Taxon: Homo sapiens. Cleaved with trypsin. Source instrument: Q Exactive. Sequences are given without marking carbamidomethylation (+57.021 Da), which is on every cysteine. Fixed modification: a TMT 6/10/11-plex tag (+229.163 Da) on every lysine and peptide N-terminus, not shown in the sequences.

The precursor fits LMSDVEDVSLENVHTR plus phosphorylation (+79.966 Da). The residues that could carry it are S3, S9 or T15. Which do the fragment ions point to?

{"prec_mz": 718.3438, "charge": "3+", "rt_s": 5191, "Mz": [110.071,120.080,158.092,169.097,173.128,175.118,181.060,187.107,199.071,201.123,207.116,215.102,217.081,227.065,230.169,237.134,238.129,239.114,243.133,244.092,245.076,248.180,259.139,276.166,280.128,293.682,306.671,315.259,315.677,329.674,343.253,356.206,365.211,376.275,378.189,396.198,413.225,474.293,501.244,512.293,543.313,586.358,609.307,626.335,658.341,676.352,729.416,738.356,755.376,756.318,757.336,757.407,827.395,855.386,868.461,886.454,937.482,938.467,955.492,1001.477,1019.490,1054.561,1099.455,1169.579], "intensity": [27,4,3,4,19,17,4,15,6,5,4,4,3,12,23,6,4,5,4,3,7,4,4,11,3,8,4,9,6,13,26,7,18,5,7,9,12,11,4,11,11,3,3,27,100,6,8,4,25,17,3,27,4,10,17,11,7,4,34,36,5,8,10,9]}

Agreement with b4 at 756.318, y8 at 955.492 and b7 at 1099.455 is found for S3 but not for S9. Putting the modification on S3 matches y5 at 626.335, y6 at 755.376 and y8 at 955.492; putting it on T15 does not. The modification is located at S3, i.e. LMS(ph)DVEDVSLENVHTR.

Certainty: 0.99
Fragment matches: [(175.118, "y1"), (276.166, "y2"), (413.225, "y3"), (207.116, "y3 2+"), (512.293, "y4"), (626.335, "y5"), (755.376, "y6"), (378.189, "y6 2+"), (868.461, "y7"), (955.492, "y8"), (1054.561, "y9"), (1169.579, "y10"), (343.253, "b1"), (474.293, "b2"), (756.318, "b4"), (855.386, "b5"), (1099.455, "b7"), (158.092, "y1-NH3"), (259.139, "y2-NH3"), (396.198, "y3-NH3"), (609.307, "y5-NH3"), (738.356, "y6-NH3"), (937.482, "y8-H2O"), (938.467, "y8-NH3"), (543.313, "b3-H3PO4"), (658.341, "b4-H3PO4"), (757.407, "b5-H3PO4"), (886.454, "b6-H3PO4"), (1001.477, "b7-H3PO4"), (315.259, "a1"), (827.395, "a5"), (169.097, "VS-H2O internal"), (173.128, "SL-CO internal"), (187.107, "VS internal"), (201.123, "SL internal"), (215.102, "DV internal"), (217.081, "ED-CO internal"), (227.065, "ED-H2O internal"), (237.134, "VH internal"), (239.114, "HT internal"), (243.133, "LE internal"), (244.092, "EN internal"), (245.076, "ED internal"), (110.071, "H immonium"), (230.169, "cleaved tag")]